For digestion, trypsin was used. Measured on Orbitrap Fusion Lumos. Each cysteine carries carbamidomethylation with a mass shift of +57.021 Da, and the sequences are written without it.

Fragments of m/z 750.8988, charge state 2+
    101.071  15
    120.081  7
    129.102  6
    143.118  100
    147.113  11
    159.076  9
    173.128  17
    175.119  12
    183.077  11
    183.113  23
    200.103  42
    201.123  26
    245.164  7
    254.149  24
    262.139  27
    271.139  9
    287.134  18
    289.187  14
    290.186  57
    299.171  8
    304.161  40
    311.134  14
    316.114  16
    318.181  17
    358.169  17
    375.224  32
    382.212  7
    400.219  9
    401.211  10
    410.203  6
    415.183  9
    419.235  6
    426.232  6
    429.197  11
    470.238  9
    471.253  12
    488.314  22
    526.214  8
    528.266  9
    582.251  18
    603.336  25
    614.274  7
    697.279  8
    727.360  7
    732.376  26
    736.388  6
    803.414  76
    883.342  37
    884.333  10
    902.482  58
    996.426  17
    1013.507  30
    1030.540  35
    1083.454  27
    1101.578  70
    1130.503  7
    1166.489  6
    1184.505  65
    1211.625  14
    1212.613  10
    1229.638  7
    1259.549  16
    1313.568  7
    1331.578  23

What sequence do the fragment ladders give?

For the precursor at m/z 750.8988 in charge state 2+, the neutral mass is 1499.783 Da.

y fragments, read from the C-terminus, starting with one water and one proton (19.018):
y1 147.113: +128.095 = K
y2 262.139: +115.026 = D
y3 375.224: +113.085 = L/I
y5 603.336: +228.112 = a gap that may be D + L/I, or E + V, or M + P (this step gives no order)
y6 732.376: +129.040 = E
y7 803.414: +71.038 = A
y8 902.482: +99.068 = V
y9 1030.540: +128.058 = Q
y10 1101.578: +71.038 = A
y11 1229.638: +128.060 = Q
From the end of the y ladder to the whole peptide (MH+): 271.15 = an unread stretch

b series, N-terminal residue first, counted from a proton (1.007):
b2 201.123: +200.116 = a gap that may be L/I + S, or T + V (this step gives no order)
b4 400.219: +199.096 = a gap that may be A + Q (this step gives no order)
b5 471.253: +71.034 = A

Between the cleavages of b 201.123 and y 1229.638, by the precursor mass: 71.04 = A

The steps fix [200.116 Da]AQAQVAE[228.112 Da]LDK, where a mass stands for residues that they leave open. Read L as L or I.

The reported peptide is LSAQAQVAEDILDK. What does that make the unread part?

Gap 200.116 -> LS (200.116)
Gap 228.112 -> DI (228.111)
Its calculated mass is 1499.783 Da, and the precursor gives 1499.783.

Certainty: almost certain, 99%
Marked peaks: 101.07 is immonium Q, 129.10 is y1-H2O, 147.11 is y1, 159.08 is int(SA), 173.13 is a2, 183.11 is b2-H2O, 200.10 is int(AQ), 201.12 is b2, 254.15 is b3-H2O, 262.14 is y2, 271.14 is int(AQA), 287.13 is int(SAQ), 299.17 is int(AQV), 316.11 is int(AED), 358.17 is int(SAQA), 375.22 is y3, 382.21 is b4-H2O, 400.22 is b4, 415.18 is int(VAED), 429.20 is int(AEDI), 471.25 is b5, 603.34 is y5, 732.38 is y6, 803.41 is y7, 902.48 is y8, 1030.54 is y9, 1101.58 is y10, 1211.63 is y11-H2O, 1212.61 is y11-NH3, 1229.64 is y11